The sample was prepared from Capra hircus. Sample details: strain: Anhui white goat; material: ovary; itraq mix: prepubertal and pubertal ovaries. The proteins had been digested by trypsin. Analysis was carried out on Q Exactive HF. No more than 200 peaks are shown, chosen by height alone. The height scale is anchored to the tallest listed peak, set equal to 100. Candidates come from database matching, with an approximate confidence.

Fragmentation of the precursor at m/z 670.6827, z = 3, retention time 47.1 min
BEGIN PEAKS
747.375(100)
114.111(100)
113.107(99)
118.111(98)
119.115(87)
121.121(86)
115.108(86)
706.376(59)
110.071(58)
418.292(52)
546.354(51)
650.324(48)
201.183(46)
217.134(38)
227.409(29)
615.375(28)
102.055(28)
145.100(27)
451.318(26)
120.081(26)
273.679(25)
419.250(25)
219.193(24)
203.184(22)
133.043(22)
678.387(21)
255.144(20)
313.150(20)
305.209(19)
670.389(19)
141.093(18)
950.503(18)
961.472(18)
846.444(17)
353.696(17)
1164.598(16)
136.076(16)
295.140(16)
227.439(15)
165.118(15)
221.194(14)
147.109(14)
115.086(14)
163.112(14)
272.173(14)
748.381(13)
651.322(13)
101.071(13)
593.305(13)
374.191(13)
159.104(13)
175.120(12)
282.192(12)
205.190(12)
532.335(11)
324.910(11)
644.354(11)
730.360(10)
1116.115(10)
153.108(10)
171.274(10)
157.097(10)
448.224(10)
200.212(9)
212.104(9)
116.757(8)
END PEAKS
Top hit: [+304.2054]-LQC[+57.0215]PFVDVPGGTYPR - firm, 99%
Intensity explained: 62%
Neutral mass: 2009.026 Da
Residues whose order the peaks leave open: P4-F5, G11-Y13
What each peak is:
* 101.071 = Q immonium
* 113.107 = reporter
* 114.111 = reporter
* 115.108 = reporter
* 118.111 = reporter
* 119.115 = reporter
* 121.121 = reporter
* 133.043 = C(cam) immonium
* 136.076 = Y immonium
* 175.120 = y1
* 212.104 = int(PGG)
* 255.144 = y2-NH3
* 272.173 = y2
* 305.209 = cleaved tag
* 313.150 = int(PGGT)
* 374.191 = y7^2
* 418.292 = b1
* 546.354 = b2
* 593.305 = y5
* 650.324 = y6
* 651.322 = y6 isotope
* 678.387 = a3
* 706.376 = b3
* 747.375 = y7
* 748.381 = y7 isotope
* 846.444 = y8
* 950.503 = b5
* 961.472 = y9
* 1164.598 = b7